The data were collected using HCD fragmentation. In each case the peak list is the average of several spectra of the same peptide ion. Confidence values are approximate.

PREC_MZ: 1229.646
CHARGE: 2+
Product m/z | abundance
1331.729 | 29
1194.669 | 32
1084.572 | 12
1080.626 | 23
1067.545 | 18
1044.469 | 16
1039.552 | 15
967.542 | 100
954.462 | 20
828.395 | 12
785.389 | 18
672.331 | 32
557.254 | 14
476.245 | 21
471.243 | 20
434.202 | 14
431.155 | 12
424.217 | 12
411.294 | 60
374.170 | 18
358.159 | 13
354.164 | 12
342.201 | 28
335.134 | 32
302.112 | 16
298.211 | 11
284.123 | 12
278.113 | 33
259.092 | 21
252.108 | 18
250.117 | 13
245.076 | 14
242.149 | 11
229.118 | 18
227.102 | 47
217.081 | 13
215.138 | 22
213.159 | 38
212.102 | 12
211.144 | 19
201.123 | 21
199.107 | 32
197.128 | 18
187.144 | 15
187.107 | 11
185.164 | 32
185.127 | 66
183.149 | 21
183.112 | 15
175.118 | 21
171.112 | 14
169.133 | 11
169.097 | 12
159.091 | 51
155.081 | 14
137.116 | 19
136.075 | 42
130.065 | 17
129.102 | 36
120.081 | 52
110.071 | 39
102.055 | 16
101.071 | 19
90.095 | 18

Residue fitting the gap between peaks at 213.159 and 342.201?
Gap: 129.042 | Match: glutamate (E) | Residue mass: 129.043

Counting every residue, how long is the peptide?
Residue count: 21.

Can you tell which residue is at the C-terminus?
That is arginine (R).

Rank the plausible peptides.
VLEELEDWLHNLPGTSVDILR[+10.0083]
Probability: 99%

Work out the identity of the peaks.
imm. E (102.055) | imm. H (110.071) | imm. W (159.091) | y1 (185.127) | a2 (185.164) | b2 (213.159) | y2 (298.211) | b3 (342.201) | LED internal (358.159) | y3 (411.294) | EDW internal (431.155) | b4 (471.243) | PGTSVD internal (557.254) | b7 (828.395) | y9 (967.542) | y10 (1080.626) | y11 (1194.669) | y12 (1331.729)

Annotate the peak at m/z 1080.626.
The peak at m/z 1080.626 is the ion y10, which here means the last 10 residues (LPGTSVDILR), charge 1+.